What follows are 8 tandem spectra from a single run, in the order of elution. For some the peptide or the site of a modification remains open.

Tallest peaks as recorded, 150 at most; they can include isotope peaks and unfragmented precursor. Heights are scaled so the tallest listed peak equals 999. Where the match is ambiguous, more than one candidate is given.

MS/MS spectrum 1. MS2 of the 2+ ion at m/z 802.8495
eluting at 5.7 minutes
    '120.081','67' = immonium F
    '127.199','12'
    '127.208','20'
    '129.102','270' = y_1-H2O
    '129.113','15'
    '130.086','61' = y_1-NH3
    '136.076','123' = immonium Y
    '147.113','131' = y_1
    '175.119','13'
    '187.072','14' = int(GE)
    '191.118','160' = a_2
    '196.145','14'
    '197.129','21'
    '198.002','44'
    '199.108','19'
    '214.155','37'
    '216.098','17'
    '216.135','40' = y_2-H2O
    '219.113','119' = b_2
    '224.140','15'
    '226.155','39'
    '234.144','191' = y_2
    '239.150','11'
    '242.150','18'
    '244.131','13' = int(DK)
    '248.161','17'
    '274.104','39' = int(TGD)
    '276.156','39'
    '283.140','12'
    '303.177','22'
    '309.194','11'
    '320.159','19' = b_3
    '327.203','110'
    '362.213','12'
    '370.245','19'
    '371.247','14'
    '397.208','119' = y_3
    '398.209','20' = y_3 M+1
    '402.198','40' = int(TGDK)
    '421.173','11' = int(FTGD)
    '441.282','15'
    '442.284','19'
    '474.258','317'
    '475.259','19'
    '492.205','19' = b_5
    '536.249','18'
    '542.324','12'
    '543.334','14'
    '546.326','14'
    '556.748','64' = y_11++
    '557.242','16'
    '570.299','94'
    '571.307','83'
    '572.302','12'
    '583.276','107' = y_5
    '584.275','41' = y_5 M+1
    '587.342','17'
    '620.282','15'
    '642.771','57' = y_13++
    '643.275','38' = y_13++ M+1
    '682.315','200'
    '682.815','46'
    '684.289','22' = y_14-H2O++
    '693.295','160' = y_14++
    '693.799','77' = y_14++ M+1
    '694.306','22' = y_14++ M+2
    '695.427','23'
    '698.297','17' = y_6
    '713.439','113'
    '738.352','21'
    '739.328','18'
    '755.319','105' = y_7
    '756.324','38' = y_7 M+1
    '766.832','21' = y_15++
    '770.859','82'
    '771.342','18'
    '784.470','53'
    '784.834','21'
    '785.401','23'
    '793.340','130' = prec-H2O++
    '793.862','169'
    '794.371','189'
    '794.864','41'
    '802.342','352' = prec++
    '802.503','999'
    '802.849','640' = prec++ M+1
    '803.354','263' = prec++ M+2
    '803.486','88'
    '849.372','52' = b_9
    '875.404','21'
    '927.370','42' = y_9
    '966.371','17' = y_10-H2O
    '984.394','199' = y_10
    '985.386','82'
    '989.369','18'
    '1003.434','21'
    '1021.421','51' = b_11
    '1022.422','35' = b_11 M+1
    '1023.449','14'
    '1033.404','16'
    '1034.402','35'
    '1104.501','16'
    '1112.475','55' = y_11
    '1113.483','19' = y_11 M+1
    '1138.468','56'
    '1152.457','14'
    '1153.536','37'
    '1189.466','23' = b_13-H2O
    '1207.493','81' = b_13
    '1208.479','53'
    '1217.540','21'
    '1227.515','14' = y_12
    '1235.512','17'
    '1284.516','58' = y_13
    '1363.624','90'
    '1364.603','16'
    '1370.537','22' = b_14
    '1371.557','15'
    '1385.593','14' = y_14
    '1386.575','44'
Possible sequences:
  AFTGDKGGDGDGEYSK as its M+1 isotope: confident
Mods: none
Calculated mass: 1602.6798 Da
Bond coverage: 13 of 15
Neutral mass: 1603.684 Da (M+1 peak)

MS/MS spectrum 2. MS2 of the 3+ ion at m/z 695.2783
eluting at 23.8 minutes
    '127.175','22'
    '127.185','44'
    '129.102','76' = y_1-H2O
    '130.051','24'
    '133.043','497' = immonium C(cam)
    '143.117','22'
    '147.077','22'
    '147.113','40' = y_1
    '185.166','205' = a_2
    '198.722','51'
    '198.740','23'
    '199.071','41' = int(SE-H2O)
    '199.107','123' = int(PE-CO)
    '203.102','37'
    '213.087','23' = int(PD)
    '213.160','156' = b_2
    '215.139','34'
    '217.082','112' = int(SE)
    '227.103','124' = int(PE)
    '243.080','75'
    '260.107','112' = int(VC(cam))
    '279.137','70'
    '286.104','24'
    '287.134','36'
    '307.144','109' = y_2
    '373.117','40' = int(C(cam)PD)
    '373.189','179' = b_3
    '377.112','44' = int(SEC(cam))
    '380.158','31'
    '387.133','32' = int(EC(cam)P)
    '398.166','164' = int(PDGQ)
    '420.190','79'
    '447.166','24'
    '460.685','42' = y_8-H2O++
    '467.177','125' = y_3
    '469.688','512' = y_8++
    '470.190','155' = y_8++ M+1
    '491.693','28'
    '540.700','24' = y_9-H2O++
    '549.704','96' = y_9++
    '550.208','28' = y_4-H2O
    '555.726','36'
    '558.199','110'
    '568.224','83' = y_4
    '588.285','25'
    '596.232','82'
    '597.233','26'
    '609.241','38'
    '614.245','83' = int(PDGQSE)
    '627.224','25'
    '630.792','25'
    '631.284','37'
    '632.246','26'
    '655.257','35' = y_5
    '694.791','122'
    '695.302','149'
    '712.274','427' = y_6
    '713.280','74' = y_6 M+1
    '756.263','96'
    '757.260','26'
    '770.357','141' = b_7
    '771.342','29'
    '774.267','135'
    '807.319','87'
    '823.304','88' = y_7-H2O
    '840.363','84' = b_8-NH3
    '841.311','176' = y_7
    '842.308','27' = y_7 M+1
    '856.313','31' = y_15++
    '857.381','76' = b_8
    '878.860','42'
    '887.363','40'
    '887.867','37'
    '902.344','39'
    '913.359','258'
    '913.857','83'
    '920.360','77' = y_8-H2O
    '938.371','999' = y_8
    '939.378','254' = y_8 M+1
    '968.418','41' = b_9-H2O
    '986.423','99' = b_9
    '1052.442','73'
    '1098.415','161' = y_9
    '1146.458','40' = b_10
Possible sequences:
  IVC(cam)PDGQSEC(cam)PEGSTC(cam)C(cam)K: confident
Mods: carbamidomethylation on C3, carbamidomethylation on C10, carbamidomethylation on C16 and carbamidomethylation on C17
Calculated mass: 2082.8115 Da
Bond coverage: 13 of 17
Neutral mass: 2082.813 Da
Termini: one end was not made by the enzyme

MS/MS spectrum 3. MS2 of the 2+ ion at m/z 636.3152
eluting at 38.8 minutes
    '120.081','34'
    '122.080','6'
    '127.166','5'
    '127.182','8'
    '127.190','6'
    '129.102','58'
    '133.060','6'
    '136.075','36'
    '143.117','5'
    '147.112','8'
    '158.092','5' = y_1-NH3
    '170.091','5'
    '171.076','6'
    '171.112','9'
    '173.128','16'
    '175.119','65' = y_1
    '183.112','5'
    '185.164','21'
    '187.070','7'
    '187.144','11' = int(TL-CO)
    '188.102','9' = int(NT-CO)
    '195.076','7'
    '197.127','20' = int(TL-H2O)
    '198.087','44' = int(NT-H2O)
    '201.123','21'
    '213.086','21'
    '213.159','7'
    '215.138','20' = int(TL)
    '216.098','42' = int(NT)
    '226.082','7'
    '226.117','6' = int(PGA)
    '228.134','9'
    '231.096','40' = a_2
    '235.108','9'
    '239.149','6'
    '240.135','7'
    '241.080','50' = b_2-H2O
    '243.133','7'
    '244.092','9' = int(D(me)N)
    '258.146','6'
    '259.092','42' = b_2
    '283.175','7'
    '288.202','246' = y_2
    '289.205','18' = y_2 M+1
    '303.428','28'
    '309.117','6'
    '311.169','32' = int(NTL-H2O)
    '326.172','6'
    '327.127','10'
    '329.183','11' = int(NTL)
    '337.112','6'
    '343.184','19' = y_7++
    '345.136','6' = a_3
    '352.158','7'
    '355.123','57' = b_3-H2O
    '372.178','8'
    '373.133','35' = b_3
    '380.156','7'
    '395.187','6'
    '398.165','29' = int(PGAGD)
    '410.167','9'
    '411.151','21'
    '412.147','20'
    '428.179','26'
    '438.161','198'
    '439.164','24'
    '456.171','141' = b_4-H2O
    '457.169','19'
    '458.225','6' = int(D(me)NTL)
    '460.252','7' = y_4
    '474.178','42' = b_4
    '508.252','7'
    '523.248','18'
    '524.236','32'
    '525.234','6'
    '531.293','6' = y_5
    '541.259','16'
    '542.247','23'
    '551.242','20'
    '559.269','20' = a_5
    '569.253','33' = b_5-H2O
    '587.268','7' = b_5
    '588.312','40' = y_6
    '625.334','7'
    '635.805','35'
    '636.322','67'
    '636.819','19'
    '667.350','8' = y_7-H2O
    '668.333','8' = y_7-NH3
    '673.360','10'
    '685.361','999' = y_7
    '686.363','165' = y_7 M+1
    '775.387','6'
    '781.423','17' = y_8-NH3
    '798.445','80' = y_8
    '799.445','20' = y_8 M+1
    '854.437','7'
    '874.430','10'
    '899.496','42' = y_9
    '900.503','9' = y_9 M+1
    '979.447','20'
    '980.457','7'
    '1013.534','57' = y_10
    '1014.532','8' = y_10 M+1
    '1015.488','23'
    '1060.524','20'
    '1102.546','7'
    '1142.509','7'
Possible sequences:
  ED(me)NTLPGAGDIR: tentative
  E(me)DNTLPGAGDIR: tentative
Neutral mass: 1270.616 Da

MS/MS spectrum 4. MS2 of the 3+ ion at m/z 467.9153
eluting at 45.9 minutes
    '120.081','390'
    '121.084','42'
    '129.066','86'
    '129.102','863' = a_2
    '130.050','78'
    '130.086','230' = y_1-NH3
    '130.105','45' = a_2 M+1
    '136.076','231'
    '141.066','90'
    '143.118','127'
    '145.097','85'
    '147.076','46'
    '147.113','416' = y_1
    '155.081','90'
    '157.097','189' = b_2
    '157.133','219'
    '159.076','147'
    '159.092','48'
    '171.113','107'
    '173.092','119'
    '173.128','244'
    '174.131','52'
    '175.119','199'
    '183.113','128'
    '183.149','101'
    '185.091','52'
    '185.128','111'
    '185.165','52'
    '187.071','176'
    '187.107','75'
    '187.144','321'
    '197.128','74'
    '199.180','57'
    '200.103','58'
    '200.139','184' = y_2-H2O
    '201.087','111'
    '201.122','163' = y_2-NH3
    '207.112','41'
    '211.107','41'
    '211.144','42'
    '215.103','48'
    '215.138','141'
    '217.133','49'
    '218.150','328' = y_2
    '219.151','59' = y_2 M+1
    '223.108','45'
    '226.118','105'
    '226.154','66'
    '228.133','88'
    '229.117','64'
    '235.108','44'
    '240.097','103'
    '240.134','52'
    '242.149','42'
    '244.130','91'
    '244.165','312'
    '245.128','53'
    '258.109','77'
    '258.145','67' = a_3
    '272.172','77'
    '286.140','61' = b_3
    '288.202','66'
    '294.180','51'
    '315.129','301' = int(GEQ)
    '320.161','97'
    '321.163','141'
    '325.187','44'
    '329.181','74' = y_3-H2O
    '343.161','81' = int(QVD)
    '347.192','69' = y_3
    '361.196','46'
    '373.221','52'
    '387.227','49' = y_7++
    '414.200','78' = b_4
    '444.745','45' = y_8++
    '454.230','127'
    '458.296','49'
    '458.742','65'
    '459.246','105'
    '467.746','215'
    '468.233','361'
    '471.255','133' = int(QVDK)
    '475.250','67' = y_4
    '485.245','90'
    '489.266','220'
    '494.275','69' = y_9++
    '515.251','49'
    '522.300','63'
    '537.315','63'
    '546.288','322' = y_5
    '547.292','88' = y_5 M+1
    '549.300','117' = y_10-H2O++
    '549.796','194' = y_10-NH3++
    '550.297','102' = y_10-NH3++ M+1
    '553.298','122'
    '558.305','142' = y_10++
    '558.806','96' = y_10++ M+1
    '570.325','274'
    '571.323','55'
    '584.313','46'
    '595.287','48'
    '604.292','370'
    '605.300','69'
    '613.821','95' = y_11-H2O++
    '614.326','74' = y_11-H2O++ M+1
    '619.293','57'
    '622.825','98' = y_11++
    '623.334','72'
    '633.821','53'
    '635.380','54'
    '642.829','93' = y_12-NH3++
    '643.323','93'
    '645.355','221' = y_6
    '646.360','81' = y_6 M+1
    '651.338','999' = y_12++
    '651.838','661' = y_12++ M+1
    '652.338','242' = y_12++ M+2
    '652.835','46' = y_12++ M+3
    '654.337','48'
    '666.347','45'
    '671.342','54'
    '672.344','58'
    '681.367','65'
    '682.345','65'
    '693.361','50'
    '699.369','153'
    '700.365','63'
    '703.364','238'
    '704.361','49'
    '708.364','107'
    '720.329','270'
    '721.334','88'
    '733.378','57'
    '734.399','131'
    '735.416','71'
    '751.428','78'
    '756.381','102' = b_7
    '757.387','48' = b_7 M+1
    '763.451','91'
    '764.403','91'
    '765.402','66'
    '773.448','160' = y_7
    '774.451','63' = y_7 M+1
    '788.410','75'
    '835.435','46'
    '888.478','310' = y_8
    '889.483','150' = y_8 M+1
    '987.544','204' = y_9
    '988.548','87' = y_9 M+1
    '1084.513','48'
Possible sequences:
  VGEQVDKVAQEAK as its M+1 isotope: fairly confident
Mods: none
Calculated mass: 1399.7307 Da
Bond coverage: 12 of 12
Neutral mass: 1400.724 Da (M+1 peak)

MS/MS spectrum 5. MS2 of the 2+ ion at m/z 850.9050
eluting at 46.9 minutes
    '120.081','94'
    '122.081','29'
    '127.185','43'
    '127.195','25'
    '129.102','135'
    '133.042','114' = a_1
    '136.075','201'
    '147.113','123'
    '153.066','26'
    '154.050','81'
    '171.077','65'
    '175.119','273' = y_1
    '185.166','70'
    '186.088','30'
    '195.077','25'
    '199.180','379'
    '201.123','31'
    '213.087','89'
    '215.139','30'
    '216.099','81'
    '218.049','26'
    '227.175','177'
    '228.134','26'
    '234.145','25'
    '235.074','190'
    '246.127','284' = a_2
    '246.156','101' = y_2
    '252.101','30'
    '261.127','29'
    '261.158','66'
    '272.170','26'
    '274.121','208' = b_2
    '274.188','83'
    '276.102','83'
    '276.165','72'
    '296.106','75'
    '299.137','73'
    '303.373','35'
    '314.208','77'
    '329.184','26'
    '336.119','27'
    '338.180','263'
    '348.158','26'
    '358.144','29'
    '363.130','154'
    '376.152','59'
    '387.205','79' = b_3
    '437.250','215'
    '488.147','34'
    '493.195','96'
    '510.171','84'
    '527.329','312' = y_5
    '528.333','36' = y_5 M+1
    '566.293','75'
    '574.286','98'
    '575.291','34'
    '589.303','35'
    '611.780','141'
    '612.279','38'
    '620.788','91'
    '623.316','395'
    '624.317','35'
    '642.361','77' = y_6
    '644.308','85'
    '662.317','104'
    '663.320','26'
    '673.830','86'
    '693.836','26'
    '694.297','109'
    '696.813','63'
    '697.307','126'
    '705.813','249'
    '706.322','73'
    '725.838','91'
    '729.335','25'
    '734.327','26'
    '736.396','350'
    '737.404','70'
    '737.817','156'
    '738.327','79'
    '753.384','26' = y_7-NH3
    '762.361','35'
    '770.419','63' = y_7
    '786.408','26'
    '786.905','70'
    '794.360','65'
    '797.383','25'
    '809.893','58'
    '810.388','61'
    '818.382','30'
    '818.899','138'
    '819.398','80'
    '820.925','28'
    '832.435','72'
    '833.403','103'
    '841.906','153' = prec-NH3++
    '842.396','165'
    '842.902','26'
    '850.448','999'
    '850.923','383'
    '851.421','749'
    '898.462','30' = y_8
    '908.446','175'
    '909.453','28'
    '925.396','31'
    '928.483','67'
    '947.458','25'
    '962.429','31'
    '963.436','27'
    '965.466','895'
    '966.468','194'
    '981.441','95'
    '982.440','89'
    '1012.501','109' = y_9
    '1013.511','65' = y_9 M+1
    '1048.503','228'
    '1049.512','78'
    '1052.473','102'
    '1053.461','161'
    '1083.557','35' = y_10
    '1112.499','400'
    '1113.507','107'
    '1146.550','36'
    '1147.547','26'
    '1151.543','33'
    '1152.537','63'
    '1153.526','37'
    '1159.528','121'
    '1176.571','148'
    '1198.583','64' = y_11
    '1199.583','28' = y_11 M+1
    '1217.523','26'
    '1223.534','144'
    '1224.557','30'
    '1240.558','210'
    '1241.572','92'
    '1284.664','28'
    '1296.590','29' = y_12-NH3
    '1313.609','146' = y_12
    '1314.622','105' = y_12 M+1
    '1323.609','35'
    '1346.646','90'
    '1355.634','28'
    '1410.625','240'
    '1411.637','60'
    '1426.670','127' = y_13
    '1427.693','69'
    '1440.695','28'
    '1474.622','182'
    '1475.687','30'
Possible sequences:
  C(cam)LIDDANQQDPAIAR as its M+1 isotope: confident
Mods: carbamidomethylation on C1
Calculated mass: 1698.7995 Da
Bond coverage: 11 of 14
Neutral mass: 1699.795 Da (M+1 peak)

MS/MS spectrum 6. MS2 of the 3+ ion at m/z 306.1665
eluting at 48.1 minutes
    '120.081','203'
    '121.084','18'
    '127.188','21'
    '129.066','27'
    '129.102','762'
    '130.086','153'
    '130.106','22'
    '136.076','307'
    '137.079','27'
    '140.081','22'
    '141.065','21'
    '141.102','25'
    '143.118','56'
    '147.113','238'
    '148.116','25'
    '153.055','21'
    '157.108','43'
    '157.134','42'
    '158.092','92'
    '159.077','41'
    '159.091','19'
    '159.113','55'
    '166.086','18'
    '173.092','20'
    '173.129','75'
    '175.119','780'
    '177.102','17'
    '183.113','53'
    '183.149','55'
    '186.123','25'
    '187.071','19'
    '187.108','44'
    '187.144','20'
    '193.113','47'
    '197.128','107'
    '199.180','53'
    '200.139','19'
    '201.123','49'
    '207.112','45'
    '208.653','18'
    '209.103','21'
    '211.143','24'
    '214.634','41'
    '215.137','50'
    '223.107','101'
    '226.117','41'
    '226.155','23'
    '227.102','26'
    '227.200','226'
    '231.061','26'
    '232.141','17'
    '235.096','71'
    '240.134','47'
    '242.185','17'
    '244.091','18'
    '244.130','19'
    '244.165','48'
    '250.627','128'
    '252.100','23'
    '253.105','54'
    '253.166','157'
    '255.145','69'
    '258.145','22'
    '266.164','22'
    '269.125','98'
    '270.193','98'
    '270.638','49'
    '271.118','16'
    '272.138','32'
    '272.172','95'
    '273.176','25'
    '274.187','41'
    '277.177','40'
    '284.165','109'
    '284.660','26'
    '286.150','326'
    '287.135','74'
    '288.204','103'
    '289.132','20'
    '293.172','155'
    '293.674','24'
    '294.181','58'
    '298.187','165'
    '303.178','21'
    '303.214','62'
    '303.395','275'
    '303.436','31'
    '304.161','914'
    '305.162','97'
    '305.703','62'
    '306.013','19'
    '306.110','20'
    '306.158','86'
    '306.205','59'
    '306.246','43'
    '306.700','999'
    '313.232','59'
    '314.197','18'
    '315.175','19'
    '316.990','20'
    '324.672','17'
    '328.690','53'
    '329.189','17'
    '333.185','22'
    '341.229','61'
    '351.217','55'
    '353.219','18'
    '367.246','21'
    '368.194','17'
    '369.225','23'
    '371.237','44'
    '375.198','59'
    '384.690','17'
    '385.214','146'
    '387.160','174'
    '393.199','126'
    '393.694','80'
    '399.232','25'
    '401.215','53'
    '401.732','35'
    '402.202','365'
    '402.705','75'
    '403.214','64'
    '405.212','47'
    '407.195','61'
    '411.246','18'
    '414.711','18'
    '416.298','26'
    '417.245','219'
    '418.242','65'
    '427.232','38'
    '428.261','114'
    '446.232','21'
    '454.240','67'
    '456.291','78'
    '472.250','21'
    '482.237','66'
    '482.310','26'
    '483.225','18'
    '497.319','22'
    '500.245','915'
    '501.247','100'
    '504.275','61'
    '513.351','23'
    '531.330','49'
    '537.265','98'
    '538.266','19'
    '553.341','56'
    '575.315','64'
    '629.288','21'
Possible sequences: unidentified
Neutral mass: 915.478 Da

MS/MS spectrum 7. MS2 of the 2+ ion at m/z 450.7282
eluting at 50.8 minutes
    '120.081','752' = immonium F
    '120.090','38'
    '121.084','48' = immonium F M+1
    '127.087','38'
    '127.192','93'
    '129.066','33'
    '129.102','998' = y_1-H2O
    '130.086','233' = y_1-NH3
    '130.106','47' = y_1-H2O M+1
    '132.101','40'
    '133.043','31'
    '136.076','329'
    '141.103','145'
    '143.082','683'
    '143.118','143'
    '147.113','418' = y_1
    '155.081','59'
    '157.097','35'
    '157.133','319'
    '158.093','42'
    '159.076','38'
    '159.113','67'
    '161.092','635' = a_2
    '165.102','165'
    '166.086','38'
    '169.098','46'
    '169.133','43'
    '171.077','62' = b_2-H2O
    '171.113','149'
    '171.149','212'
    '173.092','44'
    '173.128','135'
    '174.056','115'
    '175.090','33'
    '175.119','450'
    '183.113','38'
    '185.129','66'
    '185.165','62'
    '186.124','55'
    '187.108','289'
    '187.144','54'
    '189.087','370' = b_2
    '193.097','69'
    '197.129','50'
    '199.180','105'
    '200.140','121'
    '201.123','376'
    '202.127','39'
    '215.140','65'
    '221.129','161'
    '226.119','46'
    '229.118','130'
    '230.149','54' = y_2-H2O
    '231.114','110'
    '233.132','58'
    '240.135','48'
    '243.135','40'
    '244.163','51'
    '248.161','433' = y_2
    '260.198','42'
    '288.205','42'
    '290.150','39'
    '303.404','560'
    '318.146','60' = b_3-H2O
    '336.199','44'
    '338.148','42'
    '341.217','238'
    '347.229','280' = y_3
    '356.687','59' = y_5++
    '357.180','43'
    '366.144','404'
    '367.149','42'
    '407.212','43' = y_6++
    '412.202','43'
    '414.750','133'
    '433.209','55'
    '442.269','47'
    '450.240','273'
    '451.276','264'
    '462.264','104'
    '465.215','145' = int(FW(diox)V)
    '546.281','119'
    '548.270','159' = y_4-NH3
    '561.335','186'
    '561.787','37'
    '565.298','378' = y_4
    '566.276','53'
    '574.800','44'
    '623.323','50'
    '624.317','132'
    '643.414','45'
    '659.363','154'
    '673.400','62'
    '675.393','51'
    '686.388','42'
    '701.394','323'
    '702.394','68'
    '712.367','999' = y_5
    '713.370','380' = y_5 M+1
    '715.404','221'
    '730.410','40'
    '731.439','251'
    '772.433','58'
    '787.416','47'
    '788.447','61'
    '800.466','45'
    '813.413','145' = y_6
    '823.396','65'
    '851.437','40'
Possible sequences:
  STFW(diox)VTK: fairly confident
Mods: dioxidation on W4
Calculated mass: 899.4389 Da
Bond coverage: 6 of 6
Neutral mass: 899.442 Da

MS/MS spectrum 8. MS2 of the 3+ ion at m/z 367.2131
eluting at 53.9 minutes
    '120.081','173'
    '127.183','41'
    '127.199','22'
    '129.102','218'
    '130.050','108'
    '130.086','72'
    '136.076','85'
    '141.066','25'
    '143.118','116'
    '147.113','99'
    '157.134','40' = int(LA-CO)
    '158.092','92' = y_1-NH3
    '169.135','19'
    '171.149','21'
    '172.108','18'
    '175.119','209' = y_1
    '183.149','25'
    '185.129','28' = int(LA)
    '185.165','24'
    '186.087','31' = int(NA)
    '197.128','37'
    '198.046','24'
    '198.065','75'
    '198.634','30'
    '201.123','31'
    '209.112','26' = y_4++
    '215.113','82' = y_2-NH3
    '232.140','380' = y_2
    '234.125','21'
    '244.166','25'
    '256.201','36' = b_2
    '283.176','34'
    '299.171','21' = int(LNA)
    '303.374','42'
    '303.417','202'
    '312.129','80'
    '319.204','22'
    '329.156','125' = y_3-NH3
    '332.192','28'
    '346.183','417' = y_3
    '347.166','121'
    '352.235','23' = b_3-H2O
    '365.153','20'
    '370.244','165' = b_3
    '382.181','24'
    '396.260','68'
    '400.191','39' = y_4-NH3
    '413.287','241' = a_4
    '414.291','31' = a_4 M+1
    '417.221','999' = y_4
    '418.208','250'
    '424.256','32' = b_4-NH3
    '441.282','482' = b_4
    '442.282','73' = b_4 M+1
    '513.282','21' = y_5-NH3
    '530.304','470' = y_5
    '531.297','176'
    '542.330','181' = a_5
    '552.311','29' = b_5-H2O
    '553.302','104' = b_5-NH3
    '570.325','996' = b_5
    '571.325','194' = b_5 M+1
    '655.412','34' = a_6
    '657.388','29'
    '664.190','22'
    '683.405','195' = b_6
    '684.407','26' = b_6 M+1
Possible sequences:
  K(me)LNAELANGR: tentative
  K(me)LNAEIANGR: tentative
Neutral mass: 1098.617 Da

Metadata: The protein sample was treated with trypsin for digestion. Fragmented by HCD.